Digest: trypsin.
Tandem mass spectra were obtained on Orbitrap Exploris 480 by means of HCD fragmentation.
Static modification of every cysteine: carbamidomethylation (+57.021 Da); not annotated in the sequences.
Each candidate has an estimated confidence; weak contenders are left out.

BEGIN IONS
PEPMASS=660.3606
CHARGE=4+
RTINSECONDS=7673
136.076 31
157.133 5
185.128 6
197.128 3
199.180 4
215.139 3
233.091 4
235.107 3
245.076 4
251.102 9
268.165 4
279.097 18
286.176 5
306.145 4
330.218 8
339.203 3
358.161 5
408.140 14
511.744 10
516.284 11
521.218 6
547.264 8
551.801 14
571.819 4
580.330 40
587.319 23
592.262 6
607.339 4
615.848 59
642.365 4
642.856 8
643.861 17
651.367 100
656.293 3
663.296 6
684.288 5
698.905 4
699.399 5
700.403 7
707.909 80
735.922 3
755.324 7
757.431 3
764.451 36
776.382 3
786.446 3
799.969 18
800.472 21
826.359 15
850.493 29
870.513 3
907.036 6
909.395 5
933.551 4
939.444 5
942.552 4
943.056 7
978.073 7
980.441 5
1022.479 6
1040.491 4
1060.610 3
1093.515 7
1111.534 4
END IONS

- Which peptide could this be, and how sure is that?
  YDELYAALTALLAAGSQLDTVRRK 99%

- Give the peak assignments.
  Y immonium at 136.076 | int(AL-CO) at 157.133 | int(AL) at 185.128 | int(LT-H2O) at 197.128 | int(LT) at 215.139 | int(YA) at 235.107 | int(DE) at 245.076 | a(2) at 251.102 | int(ALT-H2O) at 268.165 | b(2) at 279.097 | int(ALT) at 286.176 | int(YAA) at 306.145 | y(5)++ at 330.218 | y(8)+++ at 339.203 | int(DEL) at 358.161 | b(3) at 408.140 | y(10)-NH3++ at 571.819 | y(10)++ at 580.330 | y(11)-NH3++ at 607.339 | y(11)++ at 615.848 | y(12)-H2O++ at 642.365 | y(12)-NH3++ at 642.856 | y(12)++ at 651.367 | a(5) at 656.293 | b(5) at 684.288 | y(13)-H2O++ at 698.905 | y(13)-NH3++ at 699.399 | y(13)++ at 707.909 | b(6) at 755.324 | y(6)-NH3 at 757.431 | y(14)++ at 764.451 | y(15)++ at 799.969 | y(15)++ iso1 at 800.472 | b(7) at 826.359 | y(16)++ at 850.493 | y(7)-NH3 at 870.513 | y(17)++ at 907.036 | y(18)-H2O++ at 933.551 | b(8) at 939.444 | y(18)++ at 942.552 | y(18)++ iso1 at 943.056 | y(19)++ at 978.073 | b(9)-H2O at 1022.479 | b(9) at 1040.491 | b(10)-H2O at 1093.515 | b(10) at 1111.534

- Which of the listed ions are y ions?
  y5, y8, y10, y11, y12, y13, y14, y15, y16, y17, y18 and y19.

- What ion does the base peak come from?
  For m/z 651.367, the assignment is y(12)++: the last 12 residues (AAGSQLDTVRRK), charge 2+.

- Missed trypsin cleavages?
  The chain stayed uncut after R22 and R23, which makes 2.

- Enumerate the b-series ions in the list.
  b2, b3, b5, b6, b7, b8, b9 and b10.